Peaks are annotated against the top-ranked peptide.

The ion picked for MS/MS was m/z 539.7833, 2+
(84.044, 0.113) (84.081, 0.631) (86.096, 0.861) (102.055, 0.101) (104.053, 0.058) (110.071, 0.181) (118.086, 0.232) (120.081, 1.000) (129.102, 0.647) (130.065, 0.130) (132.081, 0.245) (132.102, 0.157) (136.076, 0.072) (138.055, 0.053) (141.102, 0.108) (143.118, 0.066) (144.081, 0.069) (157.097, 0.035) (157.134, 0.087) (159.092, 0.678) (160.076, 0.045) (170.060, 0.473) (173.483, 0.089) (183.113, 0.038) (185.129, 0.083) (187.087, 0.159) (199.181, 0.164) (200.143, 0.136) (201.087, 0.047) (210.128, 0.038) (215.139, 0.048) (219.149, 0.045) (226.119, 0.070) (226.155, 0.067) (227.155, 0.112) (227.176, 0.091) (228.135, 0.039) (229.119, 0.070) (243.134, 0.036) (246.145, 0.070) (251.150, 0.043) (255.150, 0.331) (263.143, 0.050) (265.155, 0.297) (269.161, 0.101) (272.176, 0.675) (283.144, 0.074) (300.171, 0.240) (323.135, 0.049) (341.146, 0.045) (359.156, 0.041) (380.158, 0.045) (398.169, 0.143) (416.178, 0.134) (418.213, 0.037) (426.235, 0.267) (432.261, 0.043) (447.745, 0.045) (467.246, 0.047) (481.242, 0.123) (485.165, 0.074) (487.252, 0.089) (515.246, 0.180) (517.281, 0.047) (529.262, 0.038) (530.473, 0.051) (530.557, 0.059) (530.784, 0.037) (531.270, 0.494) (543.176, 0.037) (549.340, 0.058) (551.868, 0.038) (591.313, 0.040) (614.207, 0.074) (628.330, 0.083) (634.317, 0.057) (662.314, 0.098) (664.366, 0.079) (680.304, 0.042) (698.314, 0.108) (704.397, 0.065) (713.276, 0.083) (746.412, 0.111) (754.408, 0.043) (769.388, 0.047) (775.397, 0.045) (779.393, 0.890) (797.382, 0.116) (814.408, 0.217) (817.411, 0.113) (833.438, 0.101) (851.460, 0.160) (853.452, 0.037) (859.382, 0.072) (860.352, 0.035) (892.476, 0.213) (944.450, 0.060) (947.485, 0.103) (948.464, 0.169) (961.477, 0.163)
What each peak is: 118.086 y1+ +V, 265.155 y2+ +F, 549.340 y5+ +KGV, 664.366 y6+ +D, 779.393 y7+ +D, 892.476 y8+ +I, 300.171 b2+ +WI, 814.408 b7+, 961.477 b8+ +F, 481.242 b8++, 698.314 b6-NH3+, 797.382 b7-NH3+, 944.450 b8-NH3+, 272.176 a2+, 531.270 prec-NH3++, 129.102 internal-GV-CO, 157.097 internal-GV, 229.119 internal-ID, 359.156 internal-DDK, 416.178 internal-DDKG, 432.261 internal-KGVF, 84.081 imm. K-NH3, 86.096 imm. L/I, 120.081 imm. F, 159.092 imm. W
Likeliest peptide: WIDDKGVFV
Probability correct: 0.99
Molecular formula: C52H75N11O14
Bond coverage: 6 of 8
Source protein: Integrator complex assembly factor WDR73 (WDR73, Q6P4I2)
Residues: 32-40
Taxon: Homo sapiens

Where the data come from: The material is from Homo sapiens. Experimental condition: run type: fraction series; strain: SK-N-MC expressing HLA-A*02:01; material: cells; health: Ewing sarcoma; treatment: interferon gamma; dose: 100 IU/mL; time: 24 h; extract: HLA class I peptides (bb7.2 immunoprecipitation); fraction: 5. The analysis was done without digesting the sample with a protease. Spectra were acquired by HCD fragmentation; the instrument was Orbitrap Fusion.